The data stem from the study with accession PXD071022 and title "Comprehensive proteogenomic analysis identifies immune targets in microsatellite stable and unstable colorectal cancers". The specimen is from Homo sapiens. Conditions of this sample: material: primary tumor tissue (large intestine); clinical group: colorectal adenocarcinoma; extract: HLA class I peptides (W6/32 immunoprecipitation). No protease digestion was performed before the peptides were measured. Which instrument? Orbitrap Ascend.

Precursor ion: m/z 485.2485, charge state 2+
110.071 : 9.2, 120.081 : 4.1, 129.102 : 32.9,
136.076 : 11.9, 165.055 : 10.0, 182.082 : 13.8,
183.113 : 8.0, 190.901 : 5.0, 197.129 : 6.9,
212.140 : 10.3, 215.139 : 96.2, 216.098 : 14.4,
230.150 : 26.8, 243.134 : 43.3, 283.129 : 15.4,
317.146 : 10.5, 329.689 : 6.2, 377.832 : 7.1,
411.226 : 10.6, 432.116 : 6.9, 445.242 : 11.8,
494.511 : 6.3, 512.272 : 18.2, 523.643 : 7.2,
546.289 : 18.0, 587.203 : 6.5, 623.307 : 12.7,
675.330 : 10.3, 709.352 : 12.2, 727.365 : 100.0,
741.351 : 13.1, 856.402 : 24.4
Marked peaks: 727.365 [y6], 215.139 [a2], 243.134 [b2], 230.150 [internal-TK], 856.402 [y7], 512.272 [y4], 283.129 [y2], 216.098 [internal-SQ], 182.082 [y1], 623.307 [y5-17], 709.352 [y6-18], 136.076 [immonium Y], 445.242 [internal-SQTK], 411.226 [y3], 317.146 [internal-SQT], 212.140 [internal-TK-18]
ID: LESQTKTY (prob. 99%)
Calculated monoisotopic mass: 968.4815 Da | Intensity explained: 73% | Cleavages seen: 6 of 7 | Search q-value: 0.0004 | Protein match: DNA-directed RNA polymerase I subunit RPA49 (POLR1E, Q9GZS1) | Position in protein: 124-131 | Organism: Homo sapiens | Stretches of unproven order: S3-Q4